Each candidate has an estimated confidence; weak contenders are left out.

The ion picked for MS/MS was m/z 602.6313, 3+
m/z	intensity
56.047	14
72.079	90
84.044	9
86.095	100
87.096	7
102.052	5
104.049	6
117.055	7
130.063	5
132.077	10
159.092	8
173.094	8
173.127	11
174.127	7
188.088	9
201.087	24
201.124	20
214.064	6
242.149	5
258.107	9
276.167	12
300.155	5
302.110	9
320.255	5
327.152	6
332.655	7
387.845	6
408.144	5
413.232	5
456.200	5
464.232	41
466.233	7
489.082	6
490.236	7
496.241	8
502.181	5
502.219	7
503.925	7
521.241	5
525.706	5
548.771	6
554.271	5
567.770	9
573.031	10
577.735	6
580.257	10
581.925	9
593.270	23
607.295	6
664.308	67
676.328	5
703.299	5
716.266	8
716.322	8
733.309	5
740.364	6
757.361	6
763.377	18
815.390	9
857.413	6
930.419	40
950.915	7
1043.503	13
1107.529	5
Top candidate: VTWDEALDLVAEGMTR (99%)
Elemental formula: C78H124N20O27S
Theoretical neutral mass: 1804.8665 Da
Precursor error: +3.1 ppm
Matched intensity: 64%
Bonds covered: 8 of 15
From protein: Dimethyl sulfoxide reductase (dmsA, I3R6N6)
Taxon: Haloferax mediterranei
Observed mass: 1804.872 Da
Stretches of unproven order: V1-T2, W3-L7, G13-M14, T15-R16
Identified fragments:
V immonium	72.08
E-H2O immonium	84.04
L/I immonium	86.10
W immonium	159.09
a2	173.13
int. EA	201.09
b2	201.12
int. AEG	258.11
y2	276.17
int. ALD	300.16
int. WD	302.11
y6^2+	332.66
y4	464.23
y9^2+	496.24
y5	593.27
y6	664.31
y7	763.38
b7	815.39
b8	930.42
b9	1043.50

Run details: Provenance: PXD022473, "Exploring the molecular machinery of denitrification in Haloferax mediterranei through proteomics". The sample under study is from Haloferax mediterranei ATCC 33500. Conditions of this sample: strain: R-4 (ATCC 33500); material: membrane fraction (detergent micelles); genotype: wild type; treatment: anaerobic with 50 mM nitrate (denitrifying); time: 6 days anaerobic incubation; medium: 20% salt water with 0.5% yeast extract; extract: Triton X-100 solubilised membrane proteins; method: reversed-phase peptide LC, positive ESI QTOF, Auto MS/MS. Peptides were produced with trypsin as the protease. Tandem mass spectra were obtained by CID.